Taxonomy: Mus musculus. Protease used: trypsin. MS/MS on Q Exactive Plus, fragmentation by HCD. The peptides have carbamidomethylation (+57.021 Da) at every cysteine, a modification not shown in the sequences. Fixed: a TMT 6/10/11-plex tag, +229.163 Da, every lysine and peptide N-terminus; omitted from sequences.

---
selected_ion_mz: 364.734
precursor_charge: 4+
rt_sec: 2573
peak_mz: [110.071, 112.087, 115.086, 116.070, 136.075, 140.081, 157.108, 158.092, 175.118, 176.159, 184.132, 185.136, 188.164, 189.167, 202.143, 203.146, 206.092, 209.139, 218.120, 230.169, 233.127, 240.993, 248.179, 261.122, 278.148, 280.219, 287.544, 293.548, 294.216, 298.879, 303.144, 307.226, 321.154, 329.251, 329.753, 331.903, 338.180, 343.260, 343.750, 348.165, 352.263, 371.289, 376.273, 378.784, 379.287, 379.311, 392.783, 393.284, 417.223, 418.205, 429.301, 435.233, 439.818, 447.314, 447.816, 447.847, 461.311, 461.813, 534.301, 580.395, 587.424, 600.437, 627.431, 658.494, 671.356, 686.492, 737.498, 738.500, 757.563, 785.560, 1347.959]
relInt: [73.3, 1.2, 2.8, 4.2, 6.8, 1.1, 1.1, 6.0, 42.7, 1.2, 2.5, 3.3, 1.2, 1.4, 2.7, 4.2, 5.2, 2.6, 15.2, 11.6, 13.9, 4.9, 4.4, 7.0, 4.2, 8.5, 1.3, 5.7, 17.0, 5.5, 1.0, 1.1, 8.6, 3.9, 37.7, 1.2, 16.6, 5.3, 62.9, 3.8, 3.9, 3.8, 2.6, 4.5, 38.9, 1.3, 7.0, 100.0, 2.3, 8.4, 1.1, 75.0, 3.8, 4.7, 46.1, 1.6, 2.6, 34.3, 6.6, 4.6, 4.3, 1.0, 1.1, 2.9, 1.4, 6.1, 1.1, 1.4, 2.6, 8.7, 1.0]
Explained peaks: 110.071 is imm H | 112.087 is imm R-NH3 | 136.075 is imm Y | 157.108 is y1-H2O | 158.092 is y1-NH3 | 175.118 is y1 | 218.120 is y3^2 | 230.169 is whole tag | 233.127 is internal PY-CO | 261.122 is internal PY | 294.216 is b1^2 | 321.154 is y2-NH3 | 338.180 is y2 | 343.750 is b2^2 | 393.284 is b3^2 | 417.223 is y3-H2O | 418.205 is y3-NH3 | 435.233 is y3 | 461.813 is b4^2 | 534.301 is y4 | 587.424 is b1 | 658.494 is a2 | 671.356 is y5 | 686.492 is b2 | 757.563 is a3 | 785.560 is b3
ID: KVVHVPYR 99%
Modified residues: only the fixed ones; Formula: C63[13C]8H116N16[15N]2O14; Cleavages seen: 7 of 7; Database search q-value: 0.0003; Protein match: Kinesin-like protein KIF21B (Kif21b, Q9QXL1); Location: 317-324; Residues whose order the peaks leave open: none